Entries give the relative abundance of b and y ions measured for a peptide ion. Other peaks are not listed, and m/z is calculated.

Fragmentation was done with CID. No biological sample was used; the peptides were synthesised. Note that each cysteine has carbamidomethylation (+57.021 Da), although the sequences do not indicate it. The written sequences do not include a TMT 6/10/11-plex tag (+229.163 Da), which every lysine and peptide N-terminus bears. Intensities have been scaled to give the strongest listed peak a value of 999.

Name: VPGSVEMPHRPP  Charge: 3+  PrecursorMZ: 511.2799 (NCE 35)
929.496 <170>[b7] 863.419 <50>[y7] 798.456 <559>[b6] 734.377 <120>[y6] 669.413 <230>[b5]
660.358 <310>[b10++] 603.336 <999>[y5] 602.301 <70>[y11++] 582.308 <70>[b9++] 570.345 <180>[b4]
553.774 <30>[y10++] 506.283 <60>[y4] 483.313 <30>[b3] 481.747 <20>[y8++] 432.213 <50>[y7++]
369.224 <140>[y3] 367.692 <150>[y6++] 329.239 <90>[b1] 302.172 <470>[y5++] 253.645 <190>[y4++]
213.123 <80>[y2]

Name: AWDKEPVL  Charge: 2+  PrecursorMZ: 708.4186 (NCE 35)
1185.667 <20>[b6] 1115.630 <130>[y7] 1088.614 <130>[b5] 959.571 <40>[b4] 929.551 <90>[y6]
814.524 <569>[y5] 642.871 <929>[b7++] 602.314 <739>[b3] 593.337 <330>[b6++] 544.811 <999>[b5++]
487.287 <140>[b2] 480.289 <140>[b4++] 328.223 <50>[y3] 301.207 <100>[b1] 231.170 <30>[y2]

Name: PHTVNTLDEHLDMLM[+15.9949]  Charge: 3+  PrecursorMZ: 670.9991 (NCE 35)
1347.592 <20>[y11] 1132.501 <20>[y9] 1107.600 <10>[b8] 1019.417 <40>[y8] 923.472 <999>[b14++]
904.390 <10>[y7] 866.930 <629>[b13++] 842.887 <30>[y14++] 801.410 <310>[b12++] 778.441 <20>[b5]
775.348 <10>[y6] 774.358 <10>[y13++] 743.896 <70>[b11++] 687.354 <50>[b10++] 664.398 <20>[b4]
638.289 <40>[y5] 618.825 <40>[b9++] 617.278 <50>[y10++] 566.754 <30>[y9++] 565.330 <40>[b3]
554.303 <60>[b8++] 525.205 <50>[y4] 496.790 <30>[b7++] 464.282 <20>[b2] 440.248 <50>[b6++]
410.178 <30>[y3] 389.724 <40>[b5++] 332.703 <20>[b4++] 283.168 <10>[b3++] 279.137 <50>[y2]

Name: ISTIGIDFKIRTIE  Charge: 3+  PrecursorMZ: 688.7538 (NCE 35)
1420.836 <20>[y10] 1250.731 <30>[y8] 1135.704 <40>[y7] 1076.619 <10>[b8] 988.635 <20>[y6]
959.101 <20>[b13++] 929.551 <579>[b7] 902.558 <10>[b12++] 861.504 <400>[y13++] 817.988 <40>[y12++]
814.524 <70>[b6] 773.984 <80>[b10++] 767.464 <80>[y11++] 717.442 <260>[b9++] 710.922 <70>[y10++]
701.440 <130>[b5] 682.411 <20>[y9++] 644.418 <140>[b4] 631.377 <120>[y5] 625.869 <120>[y8++]
568.355 <999>[y7++] 531.334 <90>[b3] 518.293 <40>[y4] 494.821 <60>[y6++] 430.286 <50>[b2]
343.254 <140>[b1] 316.192 <10>[y5++]

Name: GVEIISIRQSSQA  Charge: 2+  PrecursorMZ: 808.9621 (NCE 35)
1399.811 <27>[b11] 1330.733 <93>[y12] 1312.779 <27>[b10] 1231.664 <320>[y11] 1102.621 <519>[y10]
1097.688 <80>[b8] 989.537 <506>[y9] 941.587 <133>[b7] 876.453 <559>[y8] 828.503 <280>[b6]
789.421 <146>[y7] 764.438 <999>[b12++] 741.471 <666>[b5] 700.409 <253>[b11++] 676.337 <240>[y6]
665.870 <40>[y12++] 656.893 <173>[b10++] 628.387 <719>[b4] 616.336 <13>[y11++] 613.377 <93>[b9++]
549.348 <293>[b8++] 520.236 <40>[y5] 515.303 <986>[b3] 386.260 <280>[b2] 305.146 <13>[y3]
287.192 <173>[b1]

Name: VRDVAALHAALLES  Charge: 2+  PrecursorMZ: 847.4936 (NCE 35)
1233.727 <20>[b10] 1162.689 <30>[b9] 1094.620 <30>[y11] 1091.652 <80>[b8] 954.593 <180>[b7]
794.972 <759>[b13++] 770.472 <40>[b5] 740.394 <60>[y7] 730.451 <430>[b12++] 699.435 <20>[b4]
673.909 <579>[b11++] 617.367 <999>[b10++] 603.335 <30>[y6] 600.367 <90>[b3] 581.848 <320>[b9++]
546.330 <250>[b8++] 532.298 <90>[y5] 485.340 <10>[b2] 477.800 <30>[b7++]

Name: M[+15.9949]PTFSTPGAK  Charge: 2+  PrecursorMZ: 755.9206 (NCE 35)
1135.566 <539>[b9] 1134.636 <999>[y9] 1064.528 <10>[b8] 1037.583 <30>[y8] 936.535 <120>[y7]
910.454 <180>[b6] 809.406 <70>[b5] 789.467 <220>[y6] 722.374 <80>[b4] 702.435 <320>[y5]
601.387 <799>[y4] 575.306 <30>[b3] 567.821 <80>[y9++] 504.334 <40>[y3] 474.258 <20>[b2]
447.313 <30>[y2] 377.206 <380>[b1] 376.276 <170>[y1]

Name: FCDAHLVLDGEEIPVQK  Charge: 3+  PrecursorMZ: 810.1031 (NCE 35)
1728.846 <11>[b13] 1357.677 <11>[b10] 1356.757 <22>[y10] 1243.673 <33>[y9] 1128.646 <44>[y8]
1072.545 <67>[b7] 1071.625 <22>[y7] 1027.017 <55>[b16++] 973.476 <44>[b6] 962.987 <55>[b15++]
942.582 <55>[y6] 889.006 <33>[y14++] 864.927 <599>[b13++] 860.392 <33>[b5] 813.540 <33>[y5]
743.864 <178>[b11++] 723.333 <33>[b4] 700.456 <999>[y4] 679.342 <44>[b10++] 652.296 <100>[b3]
650.831 <178>[b9++] 603.403 <22>[y3] 537.269 <178>[b2] 504.334 <55>[y2] 430.700 <67>[b5++]
376.276 <44>[y1] 350.731 <33>[y4++]

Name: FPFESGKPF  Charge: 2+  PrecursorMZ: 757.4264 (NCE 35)
1251.714 <20>[b7] 1137.614 <999>[y8] 1040.561 <40>[y7] 894.456 <40>[b6] 893.493 <70>[y6]
837.434 <30>[b5] 764.450 <130>[y5] 750.402 <80>[b4] 677.418 <60>[y4] 674.887 <80>[b8++]
626.361 <919>[b7++] 621.360 <40>[b3] 620.397 <20>[y3] 569.311 <50>[y8++] 474.291 <20>[b2]
377.239 <440>[b1] 263.139 <30>[y2]

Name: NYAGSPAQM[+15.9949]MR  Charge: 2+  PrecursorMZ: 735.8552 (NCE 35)
1018.516 <500>[b8] 964.434 <500>[y9] 893.397 <500>[y8] 722.367 <999>[b5] 578.314 <999>[b3]
507.276 <999>[b2] 344.213 <500>[b1]

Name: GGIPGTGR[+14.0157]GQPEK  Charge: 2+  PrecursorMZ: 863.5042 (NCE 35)
1439.817 <20>[y12] 1382.795 <30>[y11] 1350.733 <250>[b12] 1269.711 <999>[y10] 1221.690 <50>[b11]
1172.658 <40>[y9] 1124.637 <210>[b10] 1115.637 <50>[y8] 1014.589 <70>[y7] 996.579 <40>[b9]
957.568 <40>[y6] 939.557 <60>[b8] 787.451 <250>[y5] 769.441 <100>[b7] 730.430 <70>[y4]
720.412 <90>[y12++] 712.419 <130>[b6] 691.901 <80>[y11++] 675.870 <330>[b12++] 635.359 <450>[y10++]
611.371 <60>[b5] 602.371 <310>[y3] 586.833 <20>[y9++] 562.822 <140>[b10++] 558.322 <20>[y8++]
554.350 <20>[b4] 507.798 <40>[y7++] 505.318 <10>[y2] 479.288 <30>[y6++] 470.282 <20>[b8++]
457.297 <559>[b3] 376.276 <240>[y1] 344.213 <340>[b2] 287.192 <70>[b1]

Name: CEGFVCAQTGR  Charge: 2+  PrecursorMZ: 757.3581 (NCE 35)
1339.597 <150>[b10] 1282.576 <80>[b9] 1181.528 <240>[b8] 1124.515 <450>[y10] 1053.469 <250>[b7]
995.473 <999>[y9] 982.432 <380>[b6] 938.451 <150>[y8] 822.402 <659>[b5] 791.383 <270>[y7]
723.333 <629>[b4] 692.314 <320>[y6] 576.265 <170>[b3] 532.284 <180>[y5] 519.243 <589>[b2]
498.240 <30>[y9++] 461.247 <90>[y4] 390.201 <340>[b1] 333.188 <40>[y3] 232.140 <20>[y2]

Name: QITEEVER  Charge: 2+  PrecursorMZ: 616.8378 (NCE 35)
1058.557 <799>[b7] 929.514 <430>[b6] 875.447 <480>[y7] 830.446 <999>[b5] 762.363 <310>[y6]
701.403 <619>[b4] 661.315 <50>[y5] 572.361 <130>[b3] 532.273 <420>[y4] 471.313 <260>[b2]
403.230 <470>[y3] 358.229 <400>[b1] 331.161 <10>[y5++] 304.162 <30>[y2] 175.119 <70>[y1]

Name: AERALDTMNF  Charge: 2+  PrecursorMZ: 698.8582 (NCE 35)
1231.630 <10>[b9] 1117.587 <60>[b8] 1096.509 <20>[y9] 986.547 <40>[b7] 967.467 <40>[y8]
885.499 <110>[b6] 770.472 <40>[b5] 657.388 <30>[b4] 627.244 <20>[y5] 616.319 <440>[b9++]
586.351 <60>[b3] 559.297 <90>[b8++] 548.758 <10>[y9++] 512.217 <10>[y4] 493.777 <60>[b7++]
484.237 <30>[y8++] 443.253 <999>[b6++] 430.250 <60>[b2] 385.740 <50>[b5++] 301.207 <30>[b1]
280.129 <30>[y2]